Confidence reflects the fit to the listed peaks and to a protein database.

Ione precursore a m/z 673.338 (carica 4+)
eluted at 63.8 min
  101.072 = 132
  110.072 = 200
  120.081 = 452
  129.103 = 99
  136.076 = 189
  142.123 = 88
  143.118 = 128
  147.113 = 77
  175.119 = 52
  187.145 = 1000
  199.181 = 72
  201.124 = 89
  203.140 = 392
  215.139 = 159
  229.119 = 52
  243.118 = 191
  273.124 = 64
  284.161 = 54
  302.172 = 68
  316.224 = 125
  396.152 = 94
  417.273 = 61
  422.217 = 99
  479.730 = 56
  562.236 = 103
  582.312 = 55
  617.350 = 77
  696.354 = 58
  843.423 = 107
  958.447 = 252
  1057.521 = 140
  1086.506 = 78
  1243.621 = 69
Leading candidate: TILDDLRTEDQFSVVDFNH(cam)NVR (low)
Precursor neutral mass: 2689.323 Da
What each peak is:
  101.072 = 132 [immonium Q]
  110.072 = 200 [immonium H]
  120.081 = 452 [immonium F]
  129.103 = 99 [?]
  136.076 = 189 [?]
  142.123 = 88 [?]
  143.118 = 128 [?]
  147.113 = 77 [?]
  175.119 = 52 [y1+]
  187.145 = 1000 [a2+]
  199.181 = 72 [?]
  201.124 = 89 [internal LD-CO]
  203.140 = 392 [?]
  215.139 = 159 [b2+]
  229.119 = 52 [internal LD]
  243.118 = 191 [?]
  273.124 = 64 [?]
  284.161 = 54 [?]
  302.172 = 68 [?]
  316.224 = 125 [?]
  396.152 = 94 [?]
  417.273 = 61 [?]
  422.217 = 99 [y6++]
  479.730 = 56 [y7++]
  562.236 = 103 [?]
  582.312 = 55 [y4+]
  617.350 = 77 [?]
  696.354 = 58 [y5+]
  843.423 = 107 [y6+]
  958.447 = 252 [y7+]
  1057.521 = 140 [y8+]
  1086.506 = 78 [?]
  1243.621 = 69 [y10+]

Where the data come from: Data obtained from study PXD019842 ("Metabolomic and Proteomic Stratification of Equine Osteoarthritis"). Origin (species): Equus caballus. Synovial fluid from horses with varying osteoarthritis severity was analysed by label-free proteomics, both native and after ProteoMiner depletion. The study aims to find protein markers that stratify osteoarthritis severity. The sample: material: synovial fluid; extract: ProteoMiner depleted. Digestion was done with trypsin. The instrument in this experiment was Q Exactive.